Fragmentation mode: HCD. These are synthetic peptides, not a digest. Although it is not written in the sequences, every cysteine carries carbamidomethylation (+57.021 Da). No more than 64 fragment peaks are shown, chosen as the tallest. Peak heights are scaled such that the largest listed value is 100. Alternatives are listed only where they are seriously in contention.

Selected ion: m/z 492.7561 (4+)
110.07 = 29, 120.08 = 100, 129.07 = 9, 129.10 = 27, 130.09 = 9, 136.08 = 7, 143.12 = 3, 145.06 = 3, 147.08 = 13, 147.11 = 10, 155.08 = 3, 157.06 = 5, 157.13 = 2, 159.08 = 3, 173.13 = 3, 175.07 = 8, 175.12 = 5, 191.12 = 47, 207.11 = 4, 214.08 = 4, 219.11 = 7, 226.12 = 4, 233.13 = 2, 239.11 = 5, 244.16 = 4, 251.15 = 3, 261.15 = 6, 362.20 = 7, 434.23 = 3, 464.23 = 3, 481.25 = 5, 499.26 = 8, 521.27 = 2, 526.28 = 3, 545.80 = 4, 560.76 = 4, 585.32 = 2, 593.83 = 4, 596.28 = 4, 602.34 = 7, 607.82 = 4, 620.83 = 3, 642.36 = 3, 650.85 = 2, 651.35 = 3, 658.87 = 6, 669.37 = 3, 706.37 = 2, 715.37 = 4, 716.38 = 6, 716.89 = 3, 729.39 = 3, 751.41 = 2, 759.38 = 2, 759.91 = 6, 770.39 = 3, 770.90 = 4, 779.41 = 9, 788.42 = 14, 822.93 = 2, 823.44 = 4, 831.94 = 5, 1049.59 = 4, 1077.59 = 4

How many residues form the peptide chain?
Residues: 18.

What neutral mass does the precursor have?
Mass (neutral) 1966.995 Da, computed as (m/z − 1.00728) × 4.

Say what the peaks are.
y1+: 147.11
y2+: 261.15
y3+: 362.20
y4+: 499.26
y6+: 669.37
y9++: 545.80
y10++: 602.34
y11++: 658.87
y13++: 759.91
y14++: 788.42
y15++: 831.94
b2+: 219.11
y1-H2O+: 129.10
y1-NH3+: 130.09
y4-H2O+: 481.25
y6-H2O+: 651.35
y7-H2O+: 779.41
y10-NH3++: 593.83
y15-H2O++: 822.93
a2+: 191.12
internal SG: 145.06
internal SS-CO: 147.08
internal SS-H2O: 157.06
internal SS: 175.07
internal HT: 239.11
internal IH: 251.15
Imm-H: 110.07
Imm-F: 120.08
y15-H2O++ 13C: 823.44

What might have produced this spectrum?
AFSSGSDLIRHQGIHTNK, probability 99%

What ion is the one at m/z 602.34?
m/z 602.34: y10++, the last 10 residues (IRHQGIHTNK), charge 2+.